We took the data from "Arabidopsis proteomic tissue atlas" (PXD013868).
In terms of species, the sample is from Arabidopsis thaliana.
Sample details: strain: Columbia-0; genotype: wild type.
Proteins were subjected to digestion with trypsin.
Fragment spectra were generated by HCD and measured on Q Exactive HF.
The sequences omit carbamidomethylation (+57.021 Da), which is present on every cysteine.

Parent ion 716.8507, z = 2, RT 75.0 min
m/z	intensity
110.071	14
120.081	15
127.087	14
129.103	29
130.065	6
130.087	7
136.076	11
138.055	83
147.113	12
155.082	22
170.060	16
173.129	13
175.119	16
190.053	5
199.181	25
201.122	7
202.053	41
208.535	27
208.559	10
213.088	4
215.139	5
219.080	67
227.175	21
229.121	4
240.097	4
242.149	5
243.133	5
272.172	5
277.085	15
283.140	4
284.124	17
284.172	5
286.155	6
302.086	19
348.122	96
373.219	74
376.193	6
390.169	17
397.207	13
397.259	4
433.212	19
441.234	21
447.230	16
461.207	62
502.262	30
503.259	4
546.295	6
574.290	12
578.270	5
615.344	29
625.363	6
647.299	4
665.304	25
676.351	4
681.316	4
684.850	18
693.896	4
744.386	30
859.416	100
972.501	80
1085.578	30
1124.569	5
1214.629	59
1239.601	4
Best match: AM(+15.99)ELIDELEPTR
Probability: 0.99
Modified residues: oxidation on M2; Formula: C60H101N15O23S; Precursor mass error: -3.3 ppm; Explained intensity: 67%; Bonds covered: 9 of 11; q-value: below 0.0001; Neutral mass: 1431.687 Da; Residues whose order the peaks leave open: A1-M2, P10-T11
Matched peaks: 859.416 y7, 348.122 b3, 972.501 y8, 373.219 y3, 219.080 b2, 461.207 b4, 1214.629 y10, 744.386 y6, 1085.578 y9, 502.262 y4, 615.344 y5, 199.181 int(LI-28), 155.082 b2-64, 227.175 int(LI), 441.234 int(LEPT), 433.212 a4, 684.850 p-64^2, 390.169 int(M(+15.99)EL), 284.124 b3-64, 175.119 y1, 277.085 int(M(+15.99)E), 397.207 b4-64, 574.290 b5, 201.122 int(ID-28), 546.295 a5, 243.133 int(EL), 215.139 int(EL-28), 229.121 int(ID)